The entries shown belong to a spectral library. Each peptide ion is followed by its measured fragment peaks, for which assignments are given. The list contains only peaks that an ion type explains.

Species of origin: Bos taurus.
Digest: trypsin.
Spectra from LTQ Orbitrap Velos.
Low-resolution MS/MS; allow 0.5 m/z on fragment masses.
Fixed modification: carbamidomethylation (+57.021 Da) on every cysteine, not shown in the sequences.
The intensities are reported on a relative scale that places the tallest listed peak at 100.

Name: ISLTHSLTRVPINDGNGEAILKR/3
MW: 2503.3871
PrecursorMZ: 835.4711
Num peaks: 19
393.7 12 y7²⁺
505.3 13 b9²⁺
555.0 22 b10²⁺
600.5 15 y5
603.3 16 b11²⁺
697.8 52 y19³⁺
699.3 31 y13²⁺
748.9 16 y14²⁺
774.8 31 b14²⁺
786.5 52 y7
787.5 17 y7 isotope
877.2 33 y16²⁺
933.7 36 y17²⁺
957.6 19 y9
977.4 82 y18²⁺
1046.1 100 y19²⁺
1096.4 21 y20²⁺
1108.6 29 b10
1109.7 13 b10 isotope
Confidence: almost certain

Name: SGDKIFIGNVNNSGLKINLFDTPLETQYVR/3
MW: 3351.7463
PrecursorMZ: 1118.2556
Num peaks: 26
388.4 8 b4
473.4 13 a5
483.5 35 b5-H2O
501.4 65 b5
503.5 16 y8²⁺
648.4 17 b6
649.5 8 b6 isotope
666.5 31 y5
674.1 9 b13²⁺
761.6 40 b7
762.6 8 b7 isotope
795.5 10 y6
1005.5 100 y8
1006.7 26 y8 isotope
1089.4 9 y29³⁺ or y9-NH3
1221.6 47 y10
1296.7 27 y23²⁺
1344.4 10 b25²⁺ or y24-H2O²⁺
1368.7 54 y11
1369.7 23 y11 isotope
1481.9 8 y12
1483.2 10 y26²⁺
1517.0 15 b15
1595.9 34 y13
1596.8 17 y13 isotope
1708.9 14 y14
Confidence: almost certain

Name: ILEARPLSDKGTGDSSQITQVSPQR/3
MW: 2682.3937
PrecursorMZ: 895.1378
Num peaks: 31
400.3 29 y3
487.4 56 y4
488.4 18 y4 isotope
583.4 43 b5
584.4 17 b5 isotope
586.3 23 y5
714.5 31 y6
715.6 17 y6 isotope
727.7 79 b14²⁺
771.2 37 b15²⁺
793.5 39 b7
794.6 16 b7 isotope
814.5 25 b16²⁺
815.5 100 y7
816.6 39 y7 isotope
845.1 46 y16²⁺
863.5 28 b8-NH3
928.5 54 y8
929.6 18 y8 isotope
934.9 19 b18²⁺
995.4 43 b9
996.6 24 b9 isotope
1040.7 19 b20-H2O²⁺
1049.6 20 b20²⁺
1051.5 15 y20²⁺
1056.5 19 y9
1142.9 20 b22²⁺
1143.6 34 y10
1229.3 19 y23²⁺
1230.6 38 y11
1231.7 21 y11 isotope
Confidence: almost certain

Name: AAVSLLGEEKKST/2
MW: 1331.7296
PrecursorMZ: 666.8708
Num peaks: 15
424.2 25 b5-H2O
442.4 22 b5
463.4 25 y4
546.2 45 y10²⁺
555.4 17 b6
592.3 20 y5
607.5 97 b12²⁺
778.4 100 y7
779.5 35 y7 isotope
870.4 22 b9
891.5 70 y8
892.4 15 y8 isotope
1091.6 12 y10
1126.6 23 b11
1127.7 14 b11 isotope
Confidence: almost certain

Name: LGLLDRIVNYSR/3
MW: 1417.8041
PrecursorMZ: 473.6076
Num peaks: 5
511.9 58 b5 or y8²⁺
538.9 26 y4
568.5 94 y9²⁺
624.9 22 y10²⁺
653.6 100 y11²⁺
Confidence: almost certain

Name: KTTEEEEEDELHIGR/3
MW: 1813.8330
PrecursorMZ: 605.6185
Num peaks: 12
232.1 22 y2
345.3 41 y3
420.4 15 y7²⁺
482.3 47 y4
483.4 13 y4 isotope
549.5 16 y9²⁺
724.6 22 y6
736.1 34 b12²⁺
793.6 58 y13²⁺
839.6 20 y7
844.1 100 y14²⁺
847.4 16 b7
Confidence: almost certain